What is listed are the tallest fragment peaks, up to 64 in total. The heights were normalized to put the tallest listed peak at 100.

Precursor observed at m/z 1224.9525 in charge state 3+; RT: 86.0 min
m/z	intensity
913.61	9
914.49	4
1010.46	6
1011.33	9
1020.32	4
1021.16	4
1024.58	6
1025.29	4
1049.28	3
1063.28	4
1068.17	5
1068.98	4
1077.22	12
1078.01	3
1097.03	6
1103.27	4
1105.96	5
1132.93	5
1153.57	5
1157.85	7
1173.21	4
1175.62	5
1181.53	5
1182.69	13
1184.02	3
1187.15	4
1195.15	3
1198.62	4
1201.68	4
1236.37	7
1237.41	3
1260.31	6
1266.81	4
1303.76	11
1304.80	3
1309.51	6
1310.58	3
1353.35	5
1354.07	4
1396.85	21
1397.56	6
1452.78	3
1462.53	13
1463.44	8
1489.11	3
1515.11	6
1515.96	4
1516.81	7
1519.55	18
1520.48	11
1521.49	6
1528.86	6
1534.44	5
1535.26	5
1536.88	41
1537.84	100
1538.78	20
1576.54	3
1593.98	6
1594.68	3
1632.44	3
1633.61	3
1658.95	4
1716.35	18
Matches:
1) IQDEIPALSVSRPQTGLSFLGPEPEDLEDLYSR picked at isotope +1 (likely)
2) IQDEIPALSVSRPQ(+0.98)TGLSFLGPEPEDLEDLYSR (unlikely)
A deamidated peptide is hard to tell from a heavier isotope of the unmodified one.
Annotation (best match):
1011.33,b19-H2O 2+
1077.22,b20 2+
1153.57,b11
1236.37,y10
1237.41,y10 13C
1303.76,y23 2+
1309.51,b12
1310.58,b12 13C
1396.85,y25 2+
1462.53,y12
1463.44,y12 13C
1519.55,y13
1520.48,y13 13C
1536.88,y28 2+
1716.35,y31 2+

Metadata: The digesting enzyme was trypsin. Peptides were fragmented with CID. Fragment tolerance: 0.5 m/z.